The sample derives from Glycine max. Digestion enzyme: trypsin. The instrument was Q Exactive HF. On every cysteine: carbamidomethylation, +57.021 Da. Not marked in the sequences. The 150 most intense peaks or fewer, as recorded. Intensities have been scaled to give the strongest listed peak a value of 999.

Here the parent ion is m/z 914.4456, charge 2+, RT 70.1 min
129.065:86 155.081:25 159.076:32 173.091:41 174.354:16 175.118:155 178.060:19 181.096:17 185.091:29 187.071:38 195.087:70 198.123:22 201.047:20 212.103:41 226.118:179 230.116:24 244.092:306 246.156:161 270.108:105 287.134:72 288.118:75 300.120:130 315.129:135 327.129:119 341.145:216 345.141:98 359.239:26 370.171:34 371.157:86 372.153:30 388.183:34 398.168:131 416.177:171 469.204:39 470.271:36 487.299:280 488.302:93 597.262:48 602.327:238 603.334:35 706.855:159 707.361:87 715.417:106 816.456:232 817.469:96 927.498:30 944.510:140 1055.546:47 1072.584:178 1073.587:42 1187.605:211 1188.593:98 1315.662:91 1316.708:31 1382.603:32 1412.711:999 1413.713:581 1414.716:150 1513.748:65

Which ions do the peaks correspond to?
  175.118 y1 +R
  246.156 y2 +A
  359.239 y3 +I
  487.299 y4 +Q
  602.327 y5 +D
  715.417 y6 +I
  816.456 y7 +T
  944.510 y8 +Q
  1072.584 y9 +Q
  1187.605 y10 +D
  1315.662 y11 +Q
  1412.711 y12 +P
  706.855 y12++
  1513.748 y13 +T
  129.065 b2 +GA
  244.092 b3 +D
  315.129 b4 +A
  416.177 b5 +T
  470.271 y4-NH3
  927.498 y8-NH3
  1055.546 y9-NH3
  398.168 b5-H2O
  287.134 a4
  388.183 a5
  155.081 internal-AT-H2O
  159.076 internal-AD-CO
  173.091 internal-AT
  187.071 internal-AD
  198.123 internal-PQ-CO
  226.118 internal-PQ
  270.108 internal-DAT-H2O
  288.118 internal-DAT
  341.145 internal-PQD
  372.153 internal-QDQ
  469.204 internal-PQDQ
  597.262 internal-PQDQQ
  488.302 y4 isotope
  603.334 y5 isotope
  707.361 y12++ isotope
  1073.587 y9 isotope
  1413.713 y12 isotope
  1414.716 y12 2nd isotope

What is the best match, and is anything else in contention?
GADATPQDQQTIDQIAR (near certain, 99%)

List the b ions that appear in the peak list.
b2, b3, b4 and b5.

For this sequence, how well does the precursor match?
Calculation gives m/z 914.4452, hence an error of +0.4 ppm.